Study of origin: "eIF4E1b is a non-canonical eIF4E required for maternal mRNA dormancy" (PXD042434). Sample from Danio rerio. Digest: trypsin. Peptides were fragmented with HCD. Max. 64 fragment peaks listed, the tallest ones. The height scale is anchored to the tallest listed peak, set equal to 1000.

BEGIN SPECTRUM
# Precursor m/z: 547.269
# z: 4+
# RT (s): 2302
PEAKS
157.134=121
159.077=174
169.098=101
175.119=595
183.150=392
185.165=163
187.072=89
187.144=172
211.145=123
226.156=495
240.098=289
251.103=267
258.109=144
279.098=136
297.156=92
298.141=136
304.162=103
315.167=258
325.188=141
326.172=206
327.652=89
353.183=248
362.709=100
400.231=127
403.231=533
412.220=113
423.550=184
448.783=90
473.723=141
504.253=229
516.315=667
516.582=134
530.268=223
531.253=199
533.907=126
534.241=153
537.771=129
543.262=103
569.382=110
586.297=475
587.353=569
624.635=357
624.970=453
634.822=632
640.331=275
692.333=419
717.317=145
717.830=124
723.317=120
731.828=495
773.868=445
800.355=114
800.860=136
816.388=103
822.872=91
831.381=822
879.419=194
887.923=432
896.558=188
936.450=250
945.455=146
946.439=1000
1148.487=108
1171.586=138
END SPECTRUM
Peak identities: 175.119 is y1 +R | 304.162 is y2 +E | 403.231 is y3 +V | 516.315 is y4 +I | 587.353 is y5 +A | 362.709 is y6++ +H | 634.822 is y11++ | 423.550 is y11+++ | 692.333 is y12++ +D | 773.868 is y13++ +Y | 831.381 is y14++ +D | 887.923 is y15++ +L | 936.450 is y16++ +P | 624.635 is y16+++ | 315.167 is b3 +KGE | 412.220 is b4 +P | 640.331 is b6 +LD | 731.828 is b13++ | 800.355 is b14++ +H | 533.907 is b14+++ | 822.872 is y14-NH3++ | 169.098 is b2-NH3 | 297.156 is b3-H2O | 298.141 is b3-NH3 | 723.317 is b13-NH3++ | 159.077 is internal GE-CO | 183.150 is internal PL-CO | 187.072 is internal GE | 211.145 is internal PL | 251.103 is internal DY-CO | 279.098 is internal DY | 326.172 is internal PLD | 534.241 is b14+++ iso1 | 624.970 is y16+++ iso1 | 800.860 is b14++ iso1
Sequences that fit:
1. KGEPLDYDGDRSEHAIVER - near certain
PTMs: none | Molecular formula: C92H144N28O34 | Calculated monoisotopic mass: 2185.0400 Da | Backbone bonds with an ion: 12 of 18 | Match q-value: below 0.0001 | Protein's organism: Danio rerio | Stretches of unproven order: K1-E3, G9-E13